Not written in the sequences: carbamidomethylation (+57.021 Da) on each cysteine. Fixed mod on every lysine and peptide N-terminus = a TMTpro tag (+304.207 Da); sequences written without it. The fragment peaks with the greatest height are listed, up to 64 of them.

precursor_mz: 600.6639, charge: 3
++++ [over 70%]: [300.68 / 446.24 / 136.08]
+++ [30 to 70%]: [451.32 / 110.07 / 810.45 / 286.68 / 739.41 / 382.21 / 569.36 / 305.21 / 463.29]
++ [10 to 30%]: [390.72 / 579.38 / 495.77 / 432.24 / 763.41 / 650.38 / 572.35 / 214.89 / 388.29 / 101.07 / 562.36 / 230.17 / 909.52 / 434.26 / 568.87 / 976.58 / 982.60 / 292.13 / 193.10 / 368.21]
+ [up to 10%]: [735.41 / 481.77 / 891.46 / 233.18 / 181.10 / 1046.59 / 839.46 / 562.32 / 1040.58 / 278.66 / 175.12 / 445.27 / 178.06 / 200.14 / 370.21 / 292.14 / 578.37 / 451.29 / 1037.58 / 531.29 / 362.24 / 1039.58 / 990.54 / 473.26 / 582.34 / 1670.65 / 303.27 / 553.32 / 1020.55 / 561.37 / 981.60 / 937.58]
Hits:
#1 GTHYQVACQK (prob. 0.99)
Calculated mass: 1798.9645 Da; Cleavages seen: 9 of 9; Protein's organism: Homo sapiens; Measured neutral mass: 1798.970 Da; Stretches of unproven order: none
Assigned peaks: Imm-Q (101.07), Imm-H (110.07), Imm-Y (136.08), int. YQ (292.13), b3++ (300.68), intact tag (305.21), b1+ (362.24), y3++ (370.21), b4++ (382.21), b2-H2O+ (445.27), b5++ (446.24), y1+ (451.32), b2+ (463.29), b6++ (495.77), b7++ (531.29), y2-H2O+ (561.37), y2-NH3+ (562.36), a3+ (572.35), y2+ (579.38), b3-H2O+ (582.34), a4+ (735.41), y3+ (739.41), b4+ (763.41), y4+ (810.45), b5+ (891.46), y5+ (909.52), b6+ (990.54), y6-NH3+ (1020.55), y6+ (1037.58)

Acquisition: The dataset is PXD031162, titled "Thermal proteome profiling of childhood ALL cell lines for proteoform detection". Sample organism: Homo sapiens. Sample details: material: cells; health: childhood B cell precursor acute lymphoblastic leukemia; extract: soluble protein after heat treatment; fraction: 57. The proteins had been digested by trypsin. Note that the data were acquired on Q Exactive HF with HCD fragmentation.